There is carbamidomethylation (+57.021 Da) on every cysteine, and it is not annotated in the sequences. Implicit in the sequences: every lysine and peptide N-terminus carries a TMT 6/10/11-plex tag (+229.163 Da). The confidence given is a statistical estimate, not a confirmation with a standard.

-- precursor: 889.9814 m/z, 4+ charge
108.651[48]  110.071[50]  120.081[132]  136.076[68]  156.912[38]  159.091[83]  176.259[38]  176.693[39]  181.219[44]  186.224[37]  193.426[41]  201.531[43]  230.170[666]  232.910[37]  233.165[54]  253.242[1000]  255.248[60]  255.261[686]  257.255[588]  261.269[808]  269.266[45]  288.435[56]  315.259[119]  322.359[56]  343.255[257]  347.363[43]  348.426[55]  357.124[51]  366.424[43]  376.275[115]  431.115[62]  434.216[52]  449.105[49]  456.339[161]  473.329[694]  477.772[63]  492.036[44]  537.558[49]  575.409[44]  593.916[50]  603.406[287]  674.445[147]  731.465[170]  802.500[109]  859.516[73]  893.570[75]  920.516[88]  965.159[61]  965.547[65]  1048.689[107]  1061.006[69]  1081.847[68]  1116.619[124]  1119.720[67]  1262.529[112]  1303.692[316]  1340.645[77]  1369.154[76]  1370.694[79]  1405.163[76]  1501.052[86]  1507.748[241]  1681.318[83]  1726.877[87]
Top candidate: LLFAGAGQEFEDDRLTGDSWAAFKPK, 99%
Modifications: only the fixed ones; Elemental formula: C155[13C]12H253N36[15N]3O46; Monoisotopic mass: 3555.8971 Da; Backbone bonds with an ion: 13 of 25; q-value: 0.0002; Neutral mass: 3555.896 Da
Peaks accounted for:
| m/z | ion |
|---|---|
| 376.275 | y1+ |
| 473.329 | y2+ |
| 1048.689 | y5+ |
| 1119.720 | y6+ |
| 343.255 | b1+ |
| 456.339 | b2+ |
| 603.406 | b3+ |
| 674.445 | b4+ |
| 731.465 | b5+ |
| 802.500 | b6+ |
| 859.516 | b7+ |
| 1116.619 | b9+ |
| 1507.748 | b12+ |
| 315.259 | a1+ |
| 575.409 | a3+ |
| 120.081 | imm(F) |
| 159.091 | imm(W) |
| 230.170 | intact tag |

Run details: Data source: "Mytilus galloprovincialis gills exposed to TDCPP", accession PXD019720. The sample material stems from Mytilus galloprovincialis. Mediterranean mussels were exposed for 7 and 28 days to seawater (control), an acetone solvent control, or 10 µg/L of the flame retardant TDCPP, and their gill proteomes were compared. Gill protein pools from the six treatments were labelled with TMT 6-plex, with one pool per treatment in each of three multiplexed experiments. Each experiment was split into eight high-pH reversed-phase fractions. Recorded for this sample: run type: fraction series; material: gills; mixed conditions: control, solvent control (acetone) and TDCPP 10 µg/L at 7 and 28 days; extract: high pH reversed-phase peptide fraction; fraction: fraction 7. The proteins were cleaved with trypsin. Spectrometer: LTQ Orbitrap Elite.